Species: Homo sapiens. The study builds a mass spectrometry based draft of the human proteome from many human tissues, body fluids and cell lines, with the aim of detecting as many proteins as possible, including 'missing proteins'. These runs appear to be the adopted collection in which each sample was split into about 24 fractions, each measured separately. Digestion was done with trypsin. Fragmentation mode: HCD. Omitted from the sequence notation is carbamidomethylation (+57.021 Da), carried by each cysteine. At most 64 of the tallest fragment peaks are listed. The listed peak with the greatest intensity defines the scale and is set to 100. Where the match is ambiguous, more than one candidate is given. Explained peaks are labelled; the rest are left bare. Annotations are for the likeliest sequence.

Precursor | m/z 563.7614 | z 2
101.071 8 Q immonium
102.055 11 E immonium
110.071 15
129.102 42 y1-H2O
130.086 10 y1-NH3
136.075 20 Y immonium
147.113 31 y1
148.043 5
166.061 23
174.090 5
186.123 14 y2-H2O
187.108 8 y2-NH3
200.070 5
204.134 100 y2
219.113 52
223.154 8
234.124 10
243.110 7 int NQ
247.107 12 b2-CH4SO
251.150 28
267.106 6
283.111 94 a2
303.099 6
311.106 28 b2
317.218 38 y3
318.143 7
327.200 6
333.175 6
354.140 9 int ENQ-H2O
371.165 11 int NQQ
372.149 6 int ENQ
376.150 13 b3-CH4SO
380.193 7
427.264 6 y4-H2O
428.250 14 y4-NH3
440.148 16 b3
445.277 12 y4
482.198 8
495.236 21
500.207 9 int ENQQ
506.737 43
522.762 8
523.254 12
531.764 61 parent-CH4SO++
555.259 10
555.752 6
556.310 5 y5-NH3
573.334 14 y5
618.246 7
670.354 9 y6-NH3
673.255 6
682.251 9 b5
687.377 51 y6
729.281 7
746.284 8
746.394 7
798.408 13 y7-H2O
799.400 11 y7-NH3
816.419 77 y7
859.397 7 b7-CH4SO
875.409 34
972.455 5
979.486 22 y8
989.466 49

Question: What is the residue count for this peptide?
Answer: The peptide has 9 residues.

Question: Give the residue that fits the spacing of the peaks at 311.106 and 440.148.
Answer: They sit 129.042 apart, and that matches glutamate (E) (residue mass 129.043).

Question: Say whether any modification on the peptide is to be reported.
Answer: Yes, report oxidation on M1.

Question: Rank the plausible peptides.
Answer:
#1 M[+15.9949]YENQQLGK, probability 0.99

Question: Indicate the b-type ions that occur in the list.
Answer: b2, b3 and b5.

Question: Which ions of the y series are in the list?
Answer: y1, y2, y3, y4, y5, y6, y7 and y8.